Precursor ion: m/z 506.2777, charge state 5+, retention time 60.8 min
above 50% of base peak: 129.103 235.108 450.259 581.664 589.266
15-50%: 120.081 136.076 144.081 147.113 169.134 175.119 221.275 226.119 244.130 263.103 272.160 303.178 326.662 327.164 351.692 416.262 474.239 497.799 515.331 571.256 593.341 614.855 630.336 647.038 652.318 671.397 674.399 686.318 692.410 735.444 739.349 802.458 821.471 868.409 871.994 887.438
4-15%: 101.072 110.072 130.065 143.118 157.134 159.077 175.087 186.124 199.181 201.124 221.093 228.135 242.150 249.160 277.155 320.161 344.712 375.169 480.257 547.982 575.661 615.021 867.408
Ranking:
#1 KDMVDPVTGDKLTDRDIIVLQR, high, 99%
Mass error: +1.8 ppm | Intensity explained: 38% | Taxon: Homo sapiens
Peak labels:
175.119 → y1
303.178 → y2
416.262 → y3
515.331 → y4
614.855 → y10(2+)
671.397 → y11(2+)
735.444 → y12(2+)
821.471 → y14(2+)
547.982 → y14(3+)
871.994 → y15(2+)
581.664 → y15(3+)
647.038 → y17(3+)
244.130 → b2
375.169 → b3
474.239 → b4
589.266 → b5
686.318 → b6
226.119 → b2-H2O
571.256 → b5-H2O
101.072 → immonium Q

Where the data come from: The sample was obtained from Homo sapiens. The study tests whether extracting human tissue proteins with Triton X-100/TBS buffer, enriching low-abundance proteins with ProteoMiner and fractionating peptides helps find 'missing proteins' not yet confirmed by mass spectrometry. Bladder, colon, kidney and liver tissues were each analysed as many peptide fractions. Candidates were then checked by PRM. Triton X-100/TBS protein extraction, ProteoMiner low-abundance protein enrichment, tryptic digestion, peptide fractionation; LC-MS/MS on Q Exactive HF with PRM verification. Sample conditions: material: kidney tissue; method: LC-MS/MS, Q Exactive HF. Cleavage enzyme: trypsin. Fragmented by HCD.